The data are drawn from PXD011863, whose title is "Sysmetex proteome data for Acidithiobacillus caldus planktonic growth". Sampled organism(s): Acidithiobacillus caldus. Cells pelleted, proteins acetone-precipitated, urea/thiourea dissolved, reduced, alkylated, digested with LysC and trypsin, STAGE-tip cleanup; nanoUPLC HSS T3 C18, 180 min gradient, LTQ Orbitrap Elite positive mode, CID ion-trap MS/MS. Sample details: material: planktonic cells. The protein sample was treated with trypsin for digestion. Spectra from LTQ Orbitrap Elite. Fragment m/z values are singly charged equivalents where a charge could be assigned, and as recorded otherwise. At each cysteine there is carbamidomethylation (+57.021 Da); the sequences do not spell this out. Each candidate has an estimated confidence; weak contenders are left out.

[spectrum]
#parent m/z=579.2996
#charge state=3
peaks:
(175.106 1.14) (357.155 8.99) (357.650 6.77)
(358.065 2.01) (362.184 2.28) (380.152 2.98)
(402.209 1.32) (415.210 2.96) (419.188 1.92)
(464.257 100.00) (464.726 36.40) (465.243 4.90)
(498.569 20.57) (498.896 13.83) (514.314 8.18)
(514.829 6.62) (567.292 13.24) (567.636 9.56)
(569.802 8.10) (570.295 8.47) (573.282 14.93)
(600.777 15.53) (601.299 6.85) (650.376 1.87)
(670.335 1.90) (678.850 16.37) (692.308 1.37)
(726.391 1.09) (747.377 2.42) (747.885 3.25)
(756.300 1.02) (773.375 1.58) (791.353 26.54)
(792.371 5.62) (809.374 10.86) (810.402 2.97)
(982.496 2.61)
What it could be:
1) EIHGVGTDTRTHLSGR: 60%
Observed mass: 1734.877 Da
Identified fragments:
  464.26 y8^2
  791.35 b8-H2O
  678.85 y13^2
  573.28 p-H2O^3
  809.37 b8
  747.89 y14^2 isotope
  747.38 y14^2
  362.18 b3-H2O
  419.19 b4-H2O
  670.34 y13-NH3^2